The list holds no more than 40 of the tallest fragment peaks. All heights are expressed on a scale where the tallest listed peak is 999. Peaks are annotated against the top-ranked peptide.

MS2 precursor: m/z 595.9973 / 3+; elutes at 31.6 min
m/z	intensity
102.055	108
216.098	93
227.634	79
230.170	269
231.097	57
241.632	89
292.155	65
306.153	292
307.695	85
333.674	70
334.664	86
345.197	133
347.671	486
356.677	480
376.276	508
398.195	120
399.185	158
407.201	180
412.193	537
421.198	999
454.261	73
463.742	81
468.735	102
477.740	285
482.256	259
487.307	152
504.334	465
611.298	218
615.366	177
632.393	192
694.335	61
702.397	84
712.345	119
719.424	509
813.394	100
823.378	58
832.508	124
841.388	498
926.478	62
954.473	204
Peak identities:
- 421.198: b5++
- 412.193: b5-H2O++
- 719.424: y4
- 376.276: y1
- 841.388: b5
- 347.671: b4-H2O++
- 356.677: b4++
- 504.334: y2
- 306.153: b3++
- 477.740: b6++
- 230.170: whole tag
- 482.256: b2
- 611.298: b3
- 954.473: b6
- 632.393: y3
- 615.366: y3-NH3
- 487.307: y2-NH3
- 345.197: b1
- 832.508: y5
- 712.345: b4
- 102.055: imm(E)
- 468.735: b6-H2O++
- 813.394: a5
- 216.098: internal SQ
- 241.632: b2++
- 702.397: y4-NH3
- 454.261: a2
- 926.478: a6
- 694.335: b4-H2O
- 823.378: b5-H2O
- 231.097: internal ET
Putative peptide: (tmt)-DHETELLSQQK(tmt) - very strong
Modified residues: a TMT 6/10/11-plex tag on the N-terminus and a TMT 6/10/11-plex tag on K11
Molecular formula: C71[13C]8H130N18[15N]2O26
Calculated mass: 1784.9674 Da
Explained intensity: 89%
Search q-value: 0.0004
Order taken from the database: none

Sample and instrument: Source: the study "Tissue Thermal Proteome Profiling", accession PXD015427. Species sampled: Rattus norvegicus. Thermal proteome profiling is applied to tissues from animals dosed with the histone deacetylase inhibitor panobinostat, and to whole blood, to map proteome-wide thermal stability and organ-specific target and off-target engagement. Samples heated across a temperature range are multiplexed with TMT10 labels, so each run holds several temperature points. Peptides were produced with trypsin as the protease. These are HCD spectra acquired on Q Exactive.